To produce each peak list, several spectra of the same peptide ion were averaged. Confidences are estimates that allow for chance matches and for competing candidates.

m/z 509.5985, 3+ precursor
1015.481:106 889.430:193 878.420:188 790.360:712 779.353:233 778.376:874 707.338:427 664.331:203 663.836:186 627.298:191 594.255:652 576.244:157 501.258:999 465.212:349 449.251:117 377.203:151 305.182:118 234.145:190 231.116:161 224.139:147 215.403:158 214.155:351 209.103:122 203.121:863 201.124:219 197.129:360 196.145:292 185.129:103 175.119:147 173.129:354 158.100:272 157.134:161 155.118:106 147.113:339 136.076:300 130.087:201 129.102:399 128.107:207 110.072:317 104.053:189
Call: VTPTLHVDTSGGNTK (good)
Elemental formula: C64H107N19O24
Calculated mass: 1525.7736 Da
Backbone bonds with an ion: 6 of 14
What each peak is: immonium H 110.072 | y1-H2O 129.102 | y1-NH3 130.087 | y1 147.113 | a2 173.129 | b2 201.124 | y13^2+ 663.836 | y7 664.331 | y8 779.353 | y9 878.420 | y10 1015.481

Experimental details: The sample was taken from Escherichia coli. Ion dissociation was performed by HCD.